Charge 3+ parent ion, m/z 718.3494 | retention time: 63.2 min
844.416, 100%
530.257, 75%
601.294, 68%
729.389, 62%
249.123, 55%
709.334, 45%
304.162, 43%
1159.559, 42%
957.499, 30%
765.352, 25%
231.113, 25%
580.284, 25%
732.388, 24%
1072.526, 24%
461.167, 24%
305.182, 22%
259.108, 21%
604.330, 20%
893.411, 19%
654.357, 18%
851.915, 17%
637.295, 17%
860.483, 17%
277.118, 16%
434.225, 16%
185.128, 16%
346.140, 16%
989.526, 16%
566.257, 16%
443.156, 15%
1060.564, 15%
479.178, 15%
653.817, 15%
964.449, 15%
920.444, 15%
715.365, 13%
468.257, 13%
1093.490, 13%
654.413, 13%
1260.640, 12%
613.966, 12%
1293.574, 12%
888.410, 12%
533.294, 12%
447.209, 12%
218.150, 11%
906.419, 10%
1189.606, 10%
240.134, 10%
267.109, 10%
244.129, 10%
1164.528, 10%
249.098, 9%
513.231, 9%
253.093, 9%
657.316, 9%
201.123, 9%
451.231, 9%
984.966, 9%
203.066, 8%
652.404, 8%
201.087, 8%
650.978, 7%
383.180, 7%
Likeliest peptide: ALEHDAQQAEAEKQAVESAK (90%)
Explained intensity: 32%; From protein: ABC-type export system, outer membrane channel protein (CT0554, Q8KEX8); Protein positions: 413-432; Organism: Chlorobaculum tepidum
Explained peaks:
765.352	b7
732.388	y7
305.182	y3
604.330	y6
893.411	b8
851.915	y16(2+)
637.295	b6
860.483	y8
434.225	y4
185.128	b2
989.526	y9
566.257	b5
1060.564	y10
964.449	b9
920.444	y17(2+)
715.365	y7-NH3
1093.490	b10
1260.640	y12
613.966	y17(3+)
1293.574	b12
533.294	y5
447.209	b8(2+)
218.150	y2
1189.606	y11
1164.528	b11
201.123	y2-NH3
451.231	b4
984.966	y18(2+)
383.180	b7(2+)
Further peaks fit a co-eluting peptide: EFSDIDKAPEER [z=2] - b2 277.118, y2 304.162, b4 479.178, y4 530.257, y5 601.294, y6 729.389, y7 844.416, b8 906.419, y8 957.499, y9 1072.526, y10 1159.559

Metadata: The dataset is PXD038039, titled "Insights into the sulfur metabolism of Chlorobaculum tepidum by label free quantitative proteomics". The sample was sourced from Chlorobaculum tepidum TLS. Label-free proteomics of the green sulfur bacterium Chlorobaculum tepidum at different metabolic states: sulfur production (10 h), start (20 h) and end (40 h) of sulfur consumption after incubation. Whole cell lysates and purified extracellular sulfur globules were analysed. Recorded for this sample: material: whole cell lysate; time: 40 hours post incubation. Enzyme: trypsin. Fragmentation was done with HCD.